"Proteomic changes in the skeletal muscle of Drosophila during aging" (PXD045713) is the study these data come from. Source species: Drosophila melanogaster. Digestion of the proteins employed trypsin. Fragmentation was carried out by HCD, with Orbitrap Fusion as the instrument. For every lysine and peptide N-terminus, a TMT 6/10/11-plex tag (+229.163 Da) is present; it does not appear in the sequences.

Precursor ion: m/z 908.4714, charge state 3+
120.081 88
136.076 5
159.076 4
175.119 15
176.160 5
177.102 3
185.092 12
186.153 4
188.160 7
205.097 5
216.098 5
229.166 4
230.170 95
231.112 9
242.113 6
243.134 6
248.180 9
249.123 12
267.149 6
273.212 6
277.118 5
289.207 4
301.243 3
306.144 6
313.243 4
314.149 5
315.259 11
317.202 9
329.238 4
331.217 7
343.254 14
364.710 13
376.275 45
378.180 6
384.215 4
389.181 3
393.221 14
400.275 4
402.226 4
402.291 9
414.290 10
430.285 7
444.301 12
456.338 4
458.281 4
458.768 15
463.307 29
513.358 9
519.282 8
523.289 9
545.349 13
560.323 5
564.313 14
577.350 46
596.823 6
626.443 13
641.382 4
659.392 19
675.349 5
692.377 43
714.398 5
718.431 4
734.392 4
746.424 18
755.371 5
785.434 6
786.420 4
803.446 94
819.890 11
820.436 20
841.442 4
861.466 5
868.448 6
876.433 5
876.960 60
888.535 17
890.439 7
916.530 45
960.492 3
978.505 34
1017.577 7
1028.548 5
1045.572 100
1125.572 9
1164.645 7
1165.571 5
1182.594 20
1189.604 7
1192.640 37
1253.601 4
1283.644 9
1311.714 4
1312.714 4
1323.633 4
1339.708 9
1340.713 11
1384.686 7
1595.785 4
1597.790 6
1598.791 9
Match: TLTNSGIEFFTTGFASQDNSK (0.99)
Modified residues: only the fixed ones | Formula: C115[13C]8H189N27[15N]2O40 | Backbone bonds with an ion: 19 of 20 | Residues the ladder does not order: A15-S16
Fragment ions: {"120.081": "Imm-F", "159.076": "int. TG", "177.102": "int. GF-CO", "205.097": "int. GF", "216.098": "int. TN", "230.170": "whole tag", "231.112": "int. FT-H2O", "243.134": "int. IE", "249.123": "int. FT", "277.118": "int. EF", "306.144": "int. TGF", "331.217": "b1", "376.275": "y1", "444.301": "b2", "463.307": "y2", "545.349": "b3", "560.323": "y3-NH3", "577.350": "y3", "641.382": "b4-H2O", "659.392": "b4", "675.349": "y4-NH3", "692.377": "y4", "718.431": "a5", "746.424": "b5", "785.434": "b6-H2O", "786.420": "b6-NH3", "803.446": "b6", "820.436": "y5", "888.535": "a7", "890.439": "y6-NH3", "916.530": "b7", "960.492": "y7-H2O", "978.505": "y7", "1017.577": "a8", "1028.548": "b8-NH3", "1045.572": "b8", "1125.572": "y8", "1164.645": "a9", "1165.571": "y9-NH3", "1182.594": "y9", "1192.640": "b9", "1283.644": "y10", "1311.714": "a10", "1312.714": "a10 iso1", "1339.708": "b10", "1340.713": "b10 iso1", "1384.686": "y11"}